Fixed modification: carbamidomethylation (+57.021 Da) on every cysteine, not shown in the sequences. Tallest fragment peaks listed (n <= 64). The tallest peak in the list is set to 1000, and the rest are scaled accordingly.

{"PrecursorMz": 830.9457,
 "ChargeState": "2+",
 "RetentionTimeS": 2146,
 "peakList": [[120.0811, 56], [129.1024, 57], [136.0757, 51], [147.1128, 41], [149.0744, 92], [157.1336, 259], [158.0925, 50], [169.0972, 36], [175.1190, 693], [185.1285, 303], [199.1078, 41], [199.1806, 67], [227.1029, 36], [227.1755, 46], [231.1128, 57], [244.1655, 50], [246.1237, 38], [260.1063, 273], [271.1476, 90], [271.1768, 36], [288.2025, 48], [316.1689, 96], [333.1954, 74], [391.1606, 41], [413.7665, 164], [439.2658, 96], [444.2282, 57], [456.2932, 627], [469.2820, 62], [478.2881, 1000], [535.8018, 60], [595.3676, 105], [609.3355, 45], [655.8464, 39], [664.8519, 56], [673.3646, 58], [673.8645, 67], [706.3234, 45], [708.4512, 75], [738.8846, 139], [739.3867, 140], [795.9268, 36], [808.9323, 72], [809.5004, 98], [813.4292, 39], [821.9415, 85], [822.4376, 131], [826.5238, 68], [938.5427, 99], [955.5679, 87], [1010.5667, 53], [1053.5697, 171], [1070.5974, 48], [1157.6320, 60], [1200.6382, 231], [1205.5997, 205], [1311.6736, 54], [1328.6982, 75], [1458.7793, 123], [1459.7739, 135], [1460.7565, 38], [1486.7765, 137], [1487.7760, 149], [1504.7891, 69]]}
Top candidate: ALMQFDETLRPALR (99%)
Modifications: none; Formula: C73H121N21O21S; Theoretical neutral mass: 1659.8767 Da; Share of listed intensity explained: 84%; Bonds covered: 9 of 13; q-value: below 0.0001; From protein: Small ribosomal subunit protein uS9 (rpsI, B6ELJ4); Position in protein: 86-99; Taxon: Aliivibrio salmonicida; Order not fixed by the main ion series: A1-L2, T8-R10, P11-A12
Fragment matches: 175.1190 = y(1)+, 288.2025 = y(2)+, 456.2932 = y(4)+, 826.5238 = y(7)+, 413.7665 = y(7)++, 955.5679 = y(8)+, 478.2881 = y(8)++, 1070.5974 = y(9)+, 535.8018 = y(9)++, 609.3355 = y(10)++, 673.3646 = y(11)++, 738.8846 = y(12)++, 185.1285 = b(2)+, 316.1689 = b(3)+, 444.2282 = b(4)+, 706.3234 = b(6)+, 1205.5997 = b(10)+, 1486.7765 = b(13)+, 158.0925 = y(1)-NH3+, 271.1768 = y(2)-NH3+, 439.2658 = y(4)-NH3+, 595.3676 = y(5)-NH3+, 708.4512 = y(6)-NH3+, 809.5004 = y(7)-NH3+, 938.5427 = y(8)-NH3+, 469.2820 = y(8)-H2O++, 1053.5697 = y(9)-NH3+, 1200.6382 = y(10)-NH3+, 1328.6982 = y(11)-NH3+, 664.8519 = y(11)-NH3++, 157.1336 = a(2)+, 1458.7793 = a(13)+, 821.9415 = parent-H2O++, 822.4376 = parent-NH3++, 169.0972 = int PA, 260.1063 = int MQ, 391.1606 = int QFD, 120.0811 = immonium F, 673.8645 = y(11)++ iso1, 739.3867 = y(12)++ iso1, 1459.7739 = a(13)+ iso1, 1487.7760 = b(13)+ iso1

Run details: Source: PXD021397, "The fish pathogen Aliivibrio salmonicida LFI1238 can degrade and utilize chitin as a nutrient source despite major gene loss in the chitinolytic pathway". The sample originates from Aliivibrio salmonicida LFI1238. Recorded for this sample: strain: LFI1238; medium: minimal medium with 1% beta-chitin as sole carbon source; time: mid-exponential phase. The digesting enzyme was trypsin. The peptide ions were fragmented by HCD; the mass spectrometer was Q Exactive.